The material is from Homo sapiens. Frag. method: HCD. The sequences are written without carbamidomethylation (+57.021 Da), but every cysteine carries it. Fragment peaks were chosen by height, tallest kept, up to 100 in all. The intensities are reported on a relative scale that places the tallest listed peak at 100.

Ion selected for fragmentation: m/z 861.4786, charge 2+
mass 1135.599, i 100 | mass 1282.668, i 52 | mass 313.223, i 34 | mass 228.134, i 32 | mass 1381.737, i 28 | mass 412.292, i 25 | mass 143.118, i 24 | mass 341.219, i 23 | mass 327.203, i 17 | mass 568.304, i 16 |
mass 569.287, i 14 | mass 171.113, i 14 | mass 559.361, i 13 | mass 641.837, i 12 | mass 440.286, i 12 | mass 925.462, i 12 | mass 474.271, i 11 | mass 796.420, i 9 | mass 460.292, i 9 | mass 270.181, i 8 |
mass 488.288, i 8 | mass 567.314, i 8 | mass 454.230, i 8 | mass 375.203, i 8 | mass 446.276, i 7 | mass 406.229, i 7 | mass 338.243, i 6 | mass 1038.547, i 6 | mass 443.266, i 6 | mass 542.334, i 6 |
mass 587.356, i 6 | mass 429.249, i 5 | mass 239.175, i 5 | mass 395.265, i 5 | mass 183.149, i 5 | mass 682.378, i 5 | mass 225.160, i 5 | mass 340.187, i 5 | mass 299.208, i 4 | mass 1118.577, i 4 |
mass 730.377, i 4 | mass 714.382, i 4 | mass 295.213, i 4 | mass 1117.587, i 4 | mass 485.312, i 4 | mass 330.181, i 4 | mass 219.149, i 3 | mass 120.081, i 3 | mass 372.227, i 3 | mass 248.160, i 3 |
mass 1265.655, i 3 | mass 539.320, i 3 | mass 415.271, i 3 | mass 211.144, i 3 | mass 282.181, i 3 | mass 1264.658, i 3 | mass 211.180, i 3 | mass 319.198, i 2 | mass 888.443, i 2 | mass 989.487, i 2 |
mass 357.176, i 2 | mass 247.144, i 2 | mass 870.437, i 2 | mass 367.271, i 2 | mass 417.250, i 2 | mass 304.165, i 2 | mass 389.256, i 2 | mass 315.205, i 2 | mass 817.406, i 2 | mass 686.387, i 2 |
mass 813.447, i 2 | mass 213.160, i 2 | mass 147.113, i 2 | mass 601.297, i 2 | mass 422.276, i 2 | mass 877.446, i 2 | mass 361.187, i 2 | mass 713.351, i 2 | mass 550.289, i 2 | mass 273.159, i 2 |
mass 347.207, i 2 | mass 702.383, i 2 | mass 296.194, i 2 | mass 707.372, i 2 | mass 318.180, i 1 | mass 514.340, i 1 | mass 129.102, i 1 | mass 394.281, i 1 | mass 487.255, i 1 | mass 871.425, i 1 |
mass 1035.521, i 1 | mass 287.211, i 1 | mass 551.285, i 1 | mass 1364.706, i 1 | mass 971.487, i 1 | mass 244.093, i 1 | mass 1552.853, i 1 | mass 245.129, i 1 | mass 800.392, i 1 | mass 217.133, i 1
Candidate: GLGIVFPIENIYSATK 0.99
Mods: none; Formula: C81H128N18O23; Precursor error: +1.6 ppm; Intensity explained: 74%; Measured neutral mass: 1720.943 Da; Order not shown by the fragments: G1-L2
What each peak is:
147.113 y(1) +K
248.160 y(2) +T
319.198 y(3) +A
406.229 y(4) +S
569.287 y(5) +Y
682.378 y(6) +I
796.420 y(7) +N
925.462 y(8) +E
1038.547 y(9) +I
1135.599 y(10) +P
568.304 y(10)²⁺
1282.668 y(11) +F
641.837 y(11)²⁺
1381.737 y(12) +V
171.113 b(2) +GL
228.134 b(3) +G
341.219 b(4) +I
440.286 b(5) +V
587.356 b(6) +F
129.102 y(1)-H2O
551.285 y(5)-H2O
454.230 y(8)-H2O²⁺
1117.587 y(10)-H2O
1118.577 y(10)-NH3
1264.658 y(11)-H2O
1364.706 y(12)-NH3
422.276 b(5)-H2O
143.118 a(2)
313.223 a(4)
412.292 a(5)
559.361 a(6)
183.149 internal PI-CO
211.144 internal PI
213.160 internal IV
217.133 internal FP-CO
219.149 internal VF-CO
244.093 internal EN
245.129 internal FP
247.144 internal VF
270.181 internal GIV
340.187 internal PIE
357.176 internal IEN
417.250 internal GIVF
487.255 internal FPIE
567.314 internal PIENI
730.377 internal PIENIY
120.081 immonium F
1265.655 y(11)-H2O+i